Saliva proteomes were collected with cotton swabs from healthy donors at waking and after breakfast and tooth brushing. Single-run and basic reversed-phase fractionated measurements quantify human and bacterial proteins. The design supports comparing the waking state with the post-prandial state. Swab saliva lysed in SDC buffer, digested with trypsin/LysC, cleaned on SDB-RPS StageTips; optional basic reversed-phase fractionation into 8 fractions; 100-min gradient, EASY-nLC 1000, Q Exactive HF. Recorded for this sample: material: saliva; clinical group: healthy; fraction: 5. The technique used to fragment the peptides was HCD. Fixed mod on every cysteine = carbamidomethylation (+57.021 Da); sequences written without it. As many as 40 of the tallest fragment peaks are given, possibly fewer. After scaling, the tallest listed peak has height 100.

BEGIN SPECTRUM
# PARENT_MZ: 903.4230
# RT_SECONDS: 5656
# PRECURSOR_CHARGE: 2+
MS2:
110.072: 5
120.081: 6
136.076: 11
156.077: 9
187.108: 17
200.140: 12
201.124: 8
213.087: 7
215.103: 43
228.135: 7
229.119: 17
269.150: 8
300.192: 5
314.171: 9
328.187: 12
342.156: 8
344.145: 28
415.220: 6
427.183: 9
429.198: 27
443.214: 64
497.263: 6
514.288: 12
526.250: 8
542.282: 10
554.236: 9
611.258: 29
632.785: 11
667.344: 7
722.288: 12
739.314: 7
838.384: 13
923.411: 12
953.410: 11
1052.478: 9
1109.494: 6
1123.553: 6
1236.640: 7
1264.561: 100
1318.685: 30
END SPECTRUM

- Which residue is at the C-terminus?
  Histidine (H).

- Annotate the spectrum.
  * 156.077 = y1
* 342.156 = y2
* 554.236 = y4
* 611.258 = y5
* 739.314 = y6
* 838.384 = y7
* 953.410 = y8
* 1052.478 = y9
* 1264.561 = y11
* 632.785 = y11^2+
* 215.103 = b2
* 328.187 = b3
* 443.214 = b4
* 542.282 = b5
* 722.288 = y6-17
* 187.108 = a2
* 300.192 = a3
* 415.220 = a4
* 514.288 = a5
* 200.140 = int VQ-28
* 201.124 = int DI-28
* 213.087 = int PD
* 228.135 = int VQ
* 229.119 = int DI
* 314.171 = int VDV
* 344.145 = int DID
* 427.183 = int DVPD
* 429.198 = int DVDV
* 526.250 = int PDVDV
* 110.072 = immonium H

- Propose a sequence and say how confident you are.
  VDIDVPDVDVQGPDWH (confidence 0.99)

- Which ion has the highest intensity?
  At m/z 1264.561: y11, corresponding to the last 11 residues (PDVDVQGPDWH), charge 1+.

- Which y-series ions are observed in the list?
  y1, y2, y4, y5, y6, y7, y8, y9 and y11.

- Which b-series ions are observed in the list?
  b2, b3, b4 and b5.